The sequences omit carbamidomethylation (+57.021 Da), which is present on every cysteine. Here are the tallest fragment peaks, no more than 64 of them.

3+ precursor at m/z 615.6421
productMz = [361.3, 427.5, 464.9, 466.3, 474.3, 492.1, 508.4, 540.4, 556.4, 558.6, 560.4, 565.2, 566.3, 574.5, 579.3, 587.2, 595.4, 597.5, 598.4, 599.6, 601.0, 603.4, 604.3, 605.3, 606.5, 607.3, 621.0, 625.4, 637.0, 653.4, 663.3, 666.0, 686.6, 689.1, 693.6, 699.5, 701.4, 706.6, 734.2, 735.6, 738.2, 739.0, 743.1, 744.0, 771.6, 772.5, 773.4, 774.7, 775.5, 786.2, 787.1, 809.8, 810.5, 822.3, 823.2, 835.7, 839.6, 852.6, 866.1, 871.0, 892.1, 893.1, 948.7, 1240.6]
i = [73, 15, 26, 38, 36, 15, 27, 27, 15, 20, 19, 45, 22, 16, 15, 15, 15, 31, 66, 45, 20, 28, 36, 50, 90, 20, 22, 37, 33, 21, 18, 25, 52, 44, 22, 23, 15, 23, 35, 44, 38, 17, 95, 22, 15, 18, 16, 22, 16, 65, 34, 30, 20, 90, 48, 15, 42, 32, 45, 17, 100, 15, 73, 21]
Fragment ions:
361.3 y(3)+
474.3 y(4)+
605.3 y(5)+
734.2 y(6)+
560.4 y(9)++
653.4 y(11)++
774.7 y(13)++
809.8 y(14)++
540.4 b(5)+
597.5 b(6)+
556.4 b(10)++
1240.6 b(11)+
621.0 b(11)++
686.6 b(12)++
743.1 b(13)++
771.6 b(14)++
587.2 y(5)-H2O+
579.3 b(6)-H2O+
Assignment: IIAELGEQEQEMLGER [0.99]
Modifications: none
Formula: C77H129N21O29S
Explained intensity: 28%
Backbone bonds with an ion: 10 of 15
Neutral mass: 1843.904 Da

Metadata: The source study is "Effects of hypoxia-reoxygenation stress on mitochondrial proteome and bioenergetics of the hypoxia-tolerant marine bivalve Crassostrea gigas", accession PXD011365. The sample was prepared from Magallana gigas. The sample: material: gill mitochondria; extract: phosphoprotein-enriched mitochondrial proteins. The proteins underwent trypsin digestion. Low-resolution MS/MS; allow 0.5 m/z on fragment masses.